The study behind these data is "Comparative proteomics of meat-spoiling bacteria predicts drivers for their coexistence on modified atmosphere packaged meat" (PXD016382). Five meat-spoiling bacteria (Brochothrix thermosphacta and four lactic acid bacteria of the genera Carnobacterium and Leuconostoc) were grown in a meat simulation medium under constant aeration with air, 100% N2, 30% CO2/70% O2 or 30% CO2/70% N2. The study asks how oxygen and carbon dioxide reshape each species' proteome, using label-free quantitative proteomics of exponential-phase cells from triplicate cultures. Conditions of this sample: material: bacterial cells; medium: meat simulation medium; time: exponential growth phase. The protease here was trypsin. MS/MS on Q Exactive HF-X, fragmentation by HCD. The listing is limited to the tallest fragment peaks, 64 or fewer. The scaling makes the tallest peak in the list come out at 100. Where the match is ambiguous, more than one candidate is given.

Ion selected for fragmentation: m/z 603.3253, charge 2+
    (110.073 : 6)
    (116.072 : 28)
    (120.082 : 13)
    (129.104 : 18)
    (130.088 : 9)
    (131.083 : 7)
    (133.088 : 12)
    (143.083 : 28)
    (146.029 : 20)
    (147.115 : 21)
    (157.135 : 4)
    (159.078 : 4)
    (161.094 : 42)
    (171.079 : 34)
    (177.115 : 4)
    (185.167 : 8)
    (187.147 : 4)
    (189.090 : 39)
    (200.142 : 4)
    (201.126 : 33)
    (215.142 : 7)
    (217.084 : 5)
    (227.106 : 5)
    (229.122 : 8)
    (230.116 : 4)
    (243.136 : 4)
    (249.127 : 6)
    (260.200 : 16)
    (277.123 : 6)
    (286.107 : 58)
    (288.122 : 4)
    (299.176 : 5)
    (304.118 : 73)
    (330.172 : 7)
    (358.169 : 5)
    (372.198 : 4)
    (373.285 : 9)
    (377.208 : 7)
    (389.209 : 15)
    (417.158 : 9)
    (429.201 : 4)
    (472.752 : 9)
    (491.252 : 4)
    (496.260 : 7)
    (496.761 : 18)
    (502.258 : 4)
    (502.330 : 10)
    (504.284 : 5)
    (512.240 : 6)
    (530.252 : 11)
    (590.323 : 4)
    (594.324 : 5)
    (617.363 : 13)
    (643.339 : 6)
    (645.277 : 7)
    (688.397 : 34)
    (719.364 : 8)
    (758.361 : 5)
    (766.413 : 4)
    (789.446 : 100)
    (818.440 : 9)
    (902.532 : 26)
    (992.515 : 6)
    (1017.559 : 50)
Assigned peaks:
| m/z | ion |
|---|---|
| 147.115 | y1+ +K |
| 260.200 | y2+ +L |
| 373.285 | y3+ +I |
| 502.330 | y4+ +E |
| 617.363 | y5+ +D |
| 688.397 | y6+ +A |
| 789.446 | y7+ +T |
| 902.532 | y8+ +I |
| 1017.559 | y9+ +D |
| 189.090 | b2+ +ST |
| 304.118 | b3+ +D |
| 129.104 | y1-H2O+ |
| 130.088 | y1-NH3+ |
| 171.079 | b2-H2O+ |
| 286.107 | b3-H2O+ |
| 161.094 | a2+ |
| 594.324 | prec-H2O++ |
| 187.147 | int(IT-CO) |
| 201.126 | int(DI-CO) |
| 215.142 | int(IT) |
| 217.084 | int(TD) |
| 229.122 | int(DI) |
| 243.136 | int(EI) |
| 288.122 | int(TAD) |
| 330.172 | int(TDI) |
| 358.169 | int(DEI) |
| 429.201 | int(ADEI) |
Potential peptides: {"STDITADEILK": "99%"}
Molecular formula: C51H88N12O21 | Theoretical neutral mass: 1204.6187 Da | Error: +14.4 ppm | Intensity explained: 67% | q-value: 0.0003